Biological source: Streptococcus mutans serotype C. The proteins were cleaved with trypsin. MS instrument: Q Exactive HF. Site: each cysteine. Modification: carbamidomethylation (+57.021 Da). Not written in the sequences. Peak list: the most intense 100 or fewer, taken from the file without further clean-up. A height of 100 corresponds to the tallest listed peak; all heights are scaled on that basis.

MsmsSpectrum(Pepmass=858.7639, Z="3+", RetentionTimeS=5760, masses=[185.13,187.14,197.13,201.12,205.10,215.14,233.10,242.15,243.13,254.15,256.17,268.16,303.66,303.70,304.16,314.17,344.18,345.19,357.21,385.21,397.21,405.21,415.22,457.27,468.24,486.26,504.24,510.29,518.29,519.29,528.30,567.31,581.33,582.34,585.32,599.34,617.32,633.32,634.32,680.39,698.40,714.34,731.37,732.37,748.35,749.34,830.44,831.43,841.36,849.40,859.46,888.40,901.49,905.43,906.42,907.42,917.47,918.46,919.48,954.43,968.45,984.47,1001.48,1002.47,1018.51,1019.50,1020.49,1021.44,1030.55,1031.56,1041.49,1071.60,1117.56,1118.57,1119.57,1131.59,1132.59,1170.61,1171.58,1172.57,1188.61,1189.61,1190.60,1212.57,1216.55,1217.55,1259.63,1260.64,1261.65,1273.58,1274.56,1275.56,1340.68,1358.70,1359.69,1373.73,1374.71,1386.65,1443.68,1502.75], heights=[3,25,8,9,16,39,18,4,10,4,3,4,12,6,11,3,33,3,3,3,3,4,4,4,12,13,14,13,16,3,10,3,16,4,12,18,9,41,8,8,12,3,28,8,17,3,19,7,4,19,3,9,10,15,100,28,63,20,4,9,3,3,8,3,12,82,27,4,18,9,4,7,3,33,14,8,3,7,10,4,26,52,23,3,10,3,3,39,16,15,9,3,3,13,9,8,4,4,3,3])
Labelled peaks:
304.16	y2 +ER
504.24	y4 +AE
617.32	y5 +I
731.37	y6 +N
830.44	y7 +V
917.47	y8 +S
1030.55	y9 +L
1131.59	y10 +T
1188.61	y11 +G
1358.70	y13 +GL
1171.58	y22 2+
233.10	b2 +TM
1216.55	b11
1273.58	b12 +G
1386.65	b13 +L
1443.68	b14 +G
714.34	y6-NH3
1170.61	y11-H2O
205.10	a2
254.15	int GPV
314.17	int IAE
732.37	y6 13C
831.43	y7 13C
1031.56	y9 13C
1132.59	y10 13C
1217.55	b11 13C
ID: TMIEMYHGGPVGLGTLSVNIAEER
Estimated confidence: firm
Monoisotopic mass: 2573.2618 Da | Precursor error: +3.1 ppm | Share of listed intensity explained: 25% | From protein: Holliday junction branch migration complex subunit RuvB (ruvB, Q8DWI4) | Position in protein: 281-304 | Species: Streptococcus mutans | Neutral mass: 2573.270 Da | Residues the ladder does not order: T1-M2, I3-V11, A21-E22, E23-R24